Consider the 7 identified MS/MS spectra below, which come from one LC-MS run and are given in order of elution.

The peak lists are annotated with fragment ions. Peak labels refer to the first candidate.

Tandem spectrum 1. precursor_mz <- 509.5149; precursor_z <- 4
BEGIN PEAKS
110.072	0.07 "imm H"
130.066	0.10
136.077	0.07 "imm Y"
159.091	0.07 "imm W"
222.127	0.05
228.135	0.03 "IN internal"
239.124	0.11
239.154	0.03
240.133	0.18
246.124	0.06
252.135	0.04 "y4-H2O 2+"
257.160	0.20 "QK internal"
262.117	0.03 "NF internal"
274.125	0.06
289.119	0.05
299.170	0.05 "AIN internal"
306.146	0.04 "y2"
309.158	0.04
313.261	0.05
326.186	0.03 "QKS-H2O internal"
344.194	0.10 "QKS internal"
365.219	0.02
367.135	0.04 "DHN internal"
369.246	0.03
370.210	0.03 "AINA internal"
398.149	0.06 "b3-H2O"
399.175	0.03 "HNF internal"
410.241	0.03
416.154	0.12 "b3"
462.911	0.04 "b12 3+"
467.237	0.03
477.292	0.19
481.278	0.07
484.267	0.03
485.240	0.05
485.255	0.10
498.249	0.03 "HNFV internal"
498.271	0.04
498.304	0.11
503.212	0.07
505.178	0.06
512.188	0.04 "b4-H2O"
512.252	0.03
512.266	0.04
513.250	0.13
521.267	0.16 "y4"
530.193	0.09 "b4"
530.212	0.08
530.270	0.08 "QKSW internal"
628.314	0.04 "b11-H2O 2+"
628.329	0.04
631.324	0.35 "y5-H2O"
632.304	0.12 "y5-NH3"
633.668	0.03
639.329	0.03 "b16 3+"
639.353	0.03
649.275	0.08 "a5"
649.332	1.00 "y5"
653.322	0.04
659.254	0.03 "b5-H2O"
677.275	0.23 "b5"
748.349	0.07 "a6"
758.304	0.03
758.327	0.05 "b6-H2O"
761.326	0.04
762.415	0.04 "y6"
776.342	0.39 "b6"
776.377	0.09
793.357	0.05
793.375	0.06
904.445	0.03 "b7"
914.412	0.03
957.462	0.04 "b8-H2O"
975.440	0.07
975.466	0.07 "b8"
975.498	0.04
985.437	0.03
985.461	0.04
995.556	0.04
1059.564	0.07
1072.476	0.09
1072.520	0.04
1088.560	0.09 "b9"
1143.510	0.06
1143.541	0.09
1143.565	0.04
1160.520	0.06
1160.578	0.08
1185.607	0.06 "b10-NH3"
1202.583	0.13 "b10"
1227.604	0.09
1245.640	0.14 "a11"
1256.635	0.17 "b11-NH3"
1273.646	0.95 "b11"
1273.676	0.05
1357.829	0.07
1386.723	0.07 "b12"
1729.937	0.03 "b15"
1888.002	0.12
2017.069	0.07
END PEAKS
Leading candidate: YDHNFVKAINAIQKSWT
How sure: 0.99
Also possible: none found
Calculated mass: 2034.0323 Da
Intensity explained: 62%
Protein match: Dipeptidyl peptidase 1 (CTSC, P53634)
Taxon: Homo sapiens
Order not fixed by the main ion series: Y1-H3, K14-S15

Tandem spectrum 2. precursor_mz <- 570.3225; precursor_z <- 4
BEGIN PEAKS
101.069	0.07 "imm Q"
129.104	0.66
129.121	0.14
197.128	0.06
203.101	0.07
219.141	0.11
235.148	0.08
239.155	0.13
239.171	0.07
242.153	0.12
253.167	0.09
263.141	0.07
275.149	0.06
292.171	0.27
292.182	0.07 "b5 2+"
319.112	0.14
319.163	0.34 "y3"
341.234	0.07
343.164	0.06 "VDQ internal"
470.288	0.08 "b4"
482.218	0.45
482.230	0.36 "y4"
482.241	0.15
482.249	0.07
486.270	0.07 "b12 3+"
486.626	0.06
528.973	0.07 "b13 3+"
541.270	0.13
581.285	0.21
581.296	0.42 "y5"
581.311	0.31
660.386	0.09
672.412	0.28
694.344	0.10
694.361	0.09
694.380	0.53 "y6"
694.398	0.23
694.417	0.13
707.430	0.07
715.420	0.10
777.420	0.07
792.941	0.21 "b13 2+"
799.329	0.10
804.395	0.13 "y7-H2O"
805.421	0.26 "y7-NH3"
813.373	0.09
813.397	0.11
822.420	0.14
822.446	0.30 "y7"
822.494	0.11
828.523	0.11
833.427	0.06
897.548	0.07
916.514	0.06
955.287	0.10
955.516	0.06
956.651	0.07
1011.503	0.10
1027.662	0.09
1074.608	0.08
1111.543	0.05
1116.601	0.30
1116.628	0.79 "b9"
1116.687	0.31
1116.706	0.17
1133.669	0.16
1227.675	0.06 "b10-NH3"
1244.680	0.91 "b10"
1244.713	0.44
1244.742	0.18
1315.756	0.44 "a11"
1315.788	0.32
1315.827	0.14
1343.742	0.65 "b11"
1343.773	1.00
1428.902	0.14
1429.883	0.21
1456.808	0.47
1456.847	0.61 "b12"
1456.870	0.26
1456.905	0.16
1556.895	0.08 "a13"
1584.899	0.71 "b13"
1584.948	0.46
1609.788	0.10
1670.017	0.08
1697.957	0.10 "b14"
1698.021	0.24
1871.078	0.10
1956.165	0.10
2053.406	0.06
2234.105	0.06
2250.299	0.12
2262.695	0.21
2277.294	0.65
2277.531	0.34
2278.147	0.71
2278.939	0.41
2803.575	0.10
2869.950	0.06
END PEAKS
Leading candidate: ANKRLRYVDQVLQLVYKDG
How sure: 0.99
Also possible: none found
Calculated mass: 2277.2593 Da
Intensity explained: 34%
Protein match: Cation-independent mannose-6-phosphate receptor (IGF2R, P11717)
Taxon: Homo sapiens
Order not fixed by the main ion series: A1-R4, R6-D9, K17-G19

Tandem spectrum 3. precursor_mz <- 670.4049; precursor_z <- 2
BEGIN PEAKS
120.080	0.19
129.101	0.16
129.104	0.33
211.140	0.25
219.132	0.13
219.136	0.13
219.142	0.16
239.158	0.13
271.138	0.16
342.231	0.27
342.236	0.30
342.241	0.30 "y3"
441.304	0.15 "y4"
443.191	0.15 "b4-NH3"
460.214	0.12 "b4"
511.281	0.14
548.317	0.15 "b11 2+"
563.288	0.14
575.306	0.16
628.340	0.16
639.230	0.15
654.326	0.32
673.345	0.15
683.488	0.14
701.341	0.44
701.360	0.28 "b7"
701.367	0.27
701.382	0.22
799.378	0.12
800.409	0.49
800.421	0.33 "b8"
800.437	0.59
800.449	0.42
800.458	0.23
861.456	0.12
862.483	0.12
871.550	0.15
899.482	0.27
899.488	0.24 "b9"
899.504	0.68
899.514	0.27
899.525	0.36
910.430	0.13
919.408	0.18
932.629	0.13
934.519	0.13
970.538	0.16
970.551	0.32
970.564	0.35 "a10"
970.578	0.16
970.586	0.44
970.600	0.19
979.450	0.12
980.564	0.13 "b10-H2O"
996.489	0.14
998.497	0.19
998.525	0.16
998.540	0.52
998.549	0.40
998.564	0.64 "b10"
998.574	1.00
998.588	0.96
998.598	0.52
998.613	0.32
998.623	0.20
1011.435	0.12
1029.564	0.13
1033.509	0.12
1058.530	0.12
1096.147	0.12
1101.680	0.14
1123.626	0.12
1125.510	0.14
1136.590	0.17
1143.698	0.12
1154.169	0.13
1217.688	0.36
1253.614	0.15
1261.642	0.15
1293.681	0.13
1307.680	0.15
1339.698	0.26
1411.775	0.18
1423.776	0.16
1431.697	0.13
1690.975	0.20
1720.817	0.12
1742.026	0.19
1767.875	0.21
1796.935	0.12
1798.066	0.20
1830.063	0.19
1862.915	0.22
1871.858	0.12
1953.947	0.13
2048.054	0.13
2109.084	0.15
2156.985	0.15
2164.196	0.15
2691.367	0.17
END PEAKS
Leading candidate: RSTDVAAVVVPIL
How sure: 0.90
Also possible: none found
Calculated mass: 1338.7871 Da
Intensity explained: 12%
Protein match: Sortilin-related receptor (SORL1, Q92673)
Taxon: Homo sapiens
Order not fixed by the main ion series: R1-D4, V5-A7

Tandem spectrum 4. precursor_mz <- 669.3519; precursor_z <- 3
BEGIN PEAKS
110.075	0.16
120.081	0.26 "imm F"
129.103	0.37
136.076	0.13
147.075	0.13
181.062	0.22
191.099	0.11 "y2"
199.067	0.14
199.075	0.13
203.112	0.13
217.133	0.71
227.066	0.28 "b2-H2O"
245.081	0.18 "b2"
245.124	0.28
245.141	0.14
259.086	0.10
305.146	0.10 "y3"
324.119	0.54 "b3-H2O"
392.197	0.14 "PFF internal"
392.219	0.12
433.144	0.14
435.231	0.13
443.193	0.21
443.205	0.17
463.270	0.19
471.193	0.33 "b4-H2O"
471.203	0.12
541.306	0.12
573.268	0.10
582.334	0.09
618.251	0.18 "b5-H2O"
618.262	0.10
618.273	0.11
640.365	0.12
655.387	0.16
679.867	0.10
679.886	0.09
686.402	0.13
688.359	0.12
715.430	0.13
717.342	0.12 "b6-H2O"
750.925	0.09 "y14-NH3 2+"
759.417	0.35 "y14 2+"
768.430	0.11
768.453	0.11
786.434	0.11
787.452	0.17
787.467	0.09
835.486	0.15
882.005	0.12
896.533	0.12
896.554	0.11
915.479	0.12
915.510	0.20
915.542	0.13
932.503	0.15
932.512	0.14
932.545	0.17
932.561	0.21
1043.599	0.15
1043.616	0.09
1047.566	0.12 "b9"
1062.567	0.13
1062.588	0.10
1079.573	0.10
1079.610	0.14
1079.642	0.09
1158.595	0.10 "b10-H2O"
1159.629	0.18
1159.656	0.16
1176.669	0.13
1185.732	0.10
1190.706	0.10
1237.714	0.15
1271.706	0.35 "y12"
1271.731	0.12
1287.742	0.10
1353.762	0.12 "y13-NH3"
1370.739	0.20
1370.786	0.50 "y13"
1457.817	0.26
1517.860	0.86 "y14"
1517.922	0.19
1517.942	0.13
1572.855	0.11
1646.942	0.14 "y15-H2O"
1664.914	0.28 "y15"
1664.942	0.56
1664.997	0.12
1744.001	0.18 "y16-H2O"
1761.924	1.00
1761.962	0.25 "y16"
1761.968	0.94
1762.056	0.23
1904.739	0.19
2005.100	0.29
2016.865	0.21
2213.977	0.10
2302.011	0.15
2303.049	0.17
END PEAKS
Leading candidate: EDPFFVVRGEVQKAVNTA
How sure: 0.90
Also possible: none found
Calculated mass: 2005.0269 Da
Intensity explained: 29%
Protein match: Syntaxin-10 (STX10, O60499)
Taxon: Homo sapiens
Order not fixed by the main ion series: E1-D2, V7-G9, E10-V15, T17-A18

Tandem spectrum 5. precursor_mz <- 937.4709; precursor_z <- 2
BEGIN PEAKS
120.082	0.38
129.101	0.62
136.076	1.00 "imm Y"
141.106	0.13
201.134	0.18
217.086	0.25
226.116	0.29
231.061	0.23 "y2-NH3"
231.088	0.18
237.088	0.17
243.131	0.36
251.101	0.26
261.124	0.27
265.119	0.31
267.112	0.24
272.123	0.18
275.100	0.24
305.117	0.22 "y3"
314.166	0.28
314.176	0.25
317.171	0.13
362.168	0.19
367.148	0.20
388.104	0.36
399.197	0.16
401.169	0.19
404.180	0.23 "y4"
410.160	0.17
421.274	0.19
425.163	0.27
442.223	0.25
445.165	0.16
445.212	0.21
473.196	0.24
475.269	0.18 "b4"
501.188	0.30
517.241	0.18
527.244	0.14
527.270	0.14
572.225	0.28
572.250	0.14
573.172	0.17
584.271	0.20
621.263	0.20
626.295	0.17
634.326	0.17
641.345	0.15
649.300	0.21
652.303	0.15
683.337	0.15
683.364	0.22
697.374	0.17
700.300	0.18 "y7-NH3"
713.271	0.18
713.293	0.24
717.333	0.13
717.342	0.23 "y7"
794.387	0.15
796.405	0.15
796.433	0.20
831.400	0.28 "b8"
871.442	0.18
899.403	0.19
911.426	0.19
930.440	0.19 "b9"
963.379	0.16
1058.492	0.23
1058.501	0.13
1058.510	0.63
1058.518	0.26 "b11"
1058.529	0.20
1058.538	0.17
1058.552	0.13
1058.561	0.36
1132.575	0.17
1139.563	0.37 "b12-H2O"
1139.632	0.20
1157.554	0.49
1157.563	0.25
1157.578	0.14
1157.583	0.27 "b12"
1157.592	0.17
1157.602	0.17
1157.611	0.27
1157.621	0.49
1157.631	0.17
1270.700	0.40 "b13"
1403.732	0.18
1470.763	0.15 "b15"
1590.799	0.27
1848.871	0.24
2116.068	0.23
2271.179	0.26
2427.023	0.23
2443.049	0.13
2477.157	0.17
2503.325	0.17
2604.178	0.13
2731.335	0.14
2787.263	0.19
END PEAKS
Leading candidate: LPYTPGSDVAGVIEAVGDN
How sure: 0.90
Also possible: none found
Calculated mass: 1872.9105 Da
Intensity explained: 18%
Protein match: Quinone oxidoreductase (CRYZ, Q08257)
Taxon: Homo sapiens
Order not fixed by the main ion series: L1-T4, P5-D8, A10-G11, E14-A15, G17-N19

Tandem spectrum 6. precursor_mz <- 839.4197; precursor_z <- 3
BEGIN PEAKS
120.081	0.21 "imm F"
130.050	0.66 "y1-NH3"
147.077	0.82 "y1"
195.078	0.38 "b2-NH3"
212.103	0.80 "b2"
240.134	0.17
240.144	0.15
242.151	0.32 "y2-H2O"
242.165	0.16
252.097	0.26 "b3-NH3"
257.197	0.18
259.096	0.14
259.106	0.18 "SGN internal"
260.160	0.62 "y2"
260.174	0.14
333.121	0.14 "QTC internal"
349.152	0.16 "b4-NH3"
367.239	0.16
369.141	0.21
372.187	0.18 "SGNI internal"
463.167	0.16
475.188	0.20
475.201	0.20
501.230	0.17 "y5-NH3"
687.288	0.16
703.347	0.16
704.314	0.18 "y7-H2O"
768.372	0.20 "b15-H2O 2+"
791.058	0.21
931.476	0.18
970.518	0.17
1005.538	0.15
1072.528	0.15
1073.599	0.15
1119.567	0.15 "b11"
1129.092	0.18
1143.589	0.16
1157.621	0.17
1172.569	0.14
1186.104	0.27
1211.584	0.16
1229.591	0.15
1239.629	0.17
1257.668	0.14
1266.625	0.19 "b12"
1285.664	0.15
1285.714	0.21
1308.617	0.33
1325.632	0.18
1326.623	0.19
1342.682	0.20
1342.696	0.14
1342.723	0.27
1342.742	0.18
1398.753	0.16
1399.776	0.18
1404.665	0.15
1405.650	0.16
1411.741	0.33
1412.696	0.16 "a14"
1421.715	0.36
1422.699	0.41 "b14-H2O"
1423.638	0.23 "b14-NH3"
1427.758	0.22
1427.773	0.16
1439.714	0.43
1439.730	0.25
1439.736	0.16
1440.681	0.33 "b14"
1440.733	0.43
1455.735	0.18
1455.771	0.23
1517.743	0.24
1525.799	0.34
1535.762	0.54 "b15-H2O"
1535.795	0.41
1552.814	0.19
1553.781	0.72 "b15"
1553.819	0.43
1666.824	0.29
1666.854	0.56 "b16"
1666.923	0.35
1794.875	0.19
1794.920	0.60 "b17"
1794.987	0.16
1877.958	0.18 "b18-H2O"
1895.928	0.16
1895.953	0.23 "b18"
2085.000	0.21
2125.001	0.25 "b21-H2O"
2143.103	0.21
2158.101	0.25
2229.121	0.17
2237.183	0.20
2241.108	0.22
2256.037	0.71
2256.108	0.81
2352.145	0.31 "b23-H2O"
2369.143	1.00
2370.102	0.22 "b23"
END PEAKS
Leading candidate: NPGPSGPQLRDFSSIIQTCSGNIQ
How sure: 0.90
Also possible: none found
Calculated mass: 2515.2125 Da
Intensity explained: 39%
Protein match: Syntaxin-12 (STX12, Q86Y82)
Taxon: Homo sapiens
Order not fixed by the main ion series: N1-P2, G3-D11, C19-N22

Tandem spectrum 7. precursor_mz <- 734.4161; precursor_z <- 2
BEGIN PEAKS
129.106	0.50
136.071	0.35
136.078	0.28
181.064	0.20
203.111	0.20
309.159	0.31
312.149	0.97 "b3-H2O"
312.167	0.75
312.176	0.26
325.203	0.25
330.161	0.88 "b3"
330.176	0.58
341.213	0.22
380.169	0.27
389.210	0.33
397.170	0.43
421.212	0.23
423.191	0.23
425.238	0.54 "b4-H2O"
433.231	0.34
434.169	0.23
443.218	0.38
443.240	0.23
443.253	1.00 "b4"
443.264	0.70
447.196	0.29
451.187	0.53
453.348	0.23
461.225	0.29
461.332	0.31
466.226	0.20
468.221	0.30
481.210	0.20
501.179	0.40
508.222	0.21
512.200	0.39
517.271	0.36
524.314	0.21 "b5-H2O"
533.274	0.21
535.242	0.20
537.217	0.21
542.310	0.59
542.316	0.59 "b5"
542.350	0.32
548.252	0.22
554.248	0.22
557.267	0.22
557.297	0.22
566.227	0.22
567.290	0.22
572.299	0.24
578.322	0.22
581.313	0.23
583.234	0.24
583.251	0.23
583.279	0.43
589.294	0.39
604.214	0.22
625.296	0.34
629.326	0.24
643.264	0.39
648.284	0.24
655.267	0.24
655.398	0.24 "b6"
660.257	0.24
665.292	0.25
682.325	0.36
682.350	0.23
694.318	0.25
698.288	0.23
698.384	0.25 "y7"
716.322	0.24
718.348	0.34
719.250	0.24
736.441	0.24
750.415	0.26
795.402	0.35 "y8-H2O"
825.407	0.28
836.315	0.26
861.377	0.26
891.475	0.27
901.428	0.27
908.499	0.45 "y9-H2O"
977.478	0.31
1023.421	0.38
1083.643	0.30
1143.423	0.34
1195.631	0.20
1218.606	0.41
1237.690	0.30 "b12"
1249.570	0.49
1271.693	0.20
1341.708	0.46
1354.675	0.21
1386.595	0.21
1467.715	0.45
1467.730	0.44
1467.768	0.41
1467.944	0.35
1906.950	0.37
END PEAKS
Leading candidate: DTILVIDPNNAAVL
How sure: 0.90
Also possible: none found
Calculated mass: 1466.7981 Da
Intensity explained: 18%
Protein match: Peptidyl-glycine alpha-amidating monooxygenase (PAM, P19021)
Taxon: Homo sapiens
Order not fixed by the main ion series: D1-I3, P8-A12, V13-L14

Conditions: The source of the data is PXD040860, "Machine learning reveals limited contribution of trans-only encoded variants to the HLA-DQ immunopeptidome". Sampled organism(s): Homo sapiens. HLA-DQ affinity purification with SPVL3 antibody from cell pellets, acid elution, offline C18 RP-HPLC fractionation at pH 2 (2-min fractions), with iRT peptides added; nanoLC C18 gradient, TripleTOF 5600, positive mode IDA with CID. The sample: run type: fraction series; strain: IHW09090; material: HLA-homozygous B lymphoblastoid cells; medium: RPMI with 15% fetal bovine serum and sodium pyruvate; extract: HLA-DQ-bound peptides (SPVL3 antibody affinity eluate); fraction: RP-HPLC fraction 25. Protease digestion: not performed. MS/MS acquired on TripleTOF 5600.